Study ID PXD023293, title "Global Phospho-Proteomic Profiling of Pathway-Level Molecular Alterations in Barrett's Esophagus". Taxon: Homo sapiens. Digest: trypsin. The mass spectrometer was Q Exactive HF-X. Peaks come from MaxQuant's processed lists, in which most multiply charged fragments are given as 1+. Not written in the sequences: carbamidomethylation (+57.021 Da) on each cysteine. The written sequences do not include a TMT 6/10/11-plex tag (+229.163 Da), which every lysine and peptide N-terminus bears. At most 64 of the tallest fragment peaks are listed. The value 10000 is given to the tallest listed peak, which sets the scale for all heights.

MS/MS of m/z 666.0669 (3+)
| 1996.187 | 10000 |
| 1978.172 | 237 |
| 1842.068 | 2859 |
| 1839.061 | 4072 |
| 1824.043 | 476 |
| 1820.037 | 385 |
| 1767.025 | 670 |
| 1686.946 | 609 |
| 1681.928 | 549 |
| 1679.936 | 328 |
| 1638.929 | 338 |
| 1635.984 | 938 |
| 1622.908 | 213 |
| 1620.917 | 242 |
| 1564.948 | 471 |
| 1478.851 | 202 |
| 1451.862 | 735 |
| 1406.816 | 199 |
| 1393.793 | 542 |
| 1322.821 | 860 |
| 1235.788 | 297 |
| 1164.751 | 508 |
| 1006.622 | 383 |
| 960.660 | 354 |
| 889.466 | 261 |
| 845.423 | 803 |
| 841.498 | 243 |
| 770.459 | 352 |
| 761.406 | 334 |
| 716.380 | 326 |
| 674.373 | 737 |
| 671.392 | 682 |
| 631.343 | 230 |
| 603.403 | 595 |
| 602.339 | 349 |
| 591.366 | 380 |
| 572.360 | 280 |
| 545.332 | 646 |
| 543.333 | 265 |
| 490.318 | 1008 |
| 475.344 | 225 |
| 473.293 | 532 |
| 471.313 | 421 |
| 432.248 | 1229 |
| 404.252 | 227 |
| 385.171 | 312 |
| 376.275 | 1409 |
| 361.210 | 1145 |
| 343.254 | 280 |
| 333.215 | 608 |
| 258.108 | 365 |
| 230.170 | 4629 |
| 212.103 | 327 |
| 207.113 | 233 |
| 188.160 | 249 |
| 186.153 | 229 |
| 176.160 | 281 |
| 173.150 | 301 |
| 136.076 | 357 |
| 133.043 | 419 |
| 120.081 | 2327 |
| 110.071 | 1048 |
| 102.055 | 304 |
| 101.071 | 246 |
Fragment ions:
- p, 1996.187
- cleaved tag, 230.170
- imm. F, 120.081
- y1, 376.275
- b2, 432.248
- b1, 361.210
- y2, 490.318
- y11, 1635.984
- y8, 1322.821
- b4, 674.373
- y9, 1451.862
- b3, 545.332
- a1, 333.215
- y3, 603.403
- b9, 1393.793
- y2-NH3, 473.293
- y6, 1164.751
- y10, 1564.948
- y4, 960.660
- b5, 761.406
- imm. E, 102.055
- y7, 1235.788
- b7, 889.466
- b11, 1620.917
- a2, 404.252
Leading candidate: MAIESAGFKLNK
Probability: 99%
Modifications: only the fixed ones | Formula: C82[13C]12H157N18[15N]3O23S | Matched intensity: 60% | Protein match: Calpain-1 catalytic subunit (CAPN1, P07384) | Position in protein: 642-653 | Organism: Homo sapiens | Stretches of unproven order: none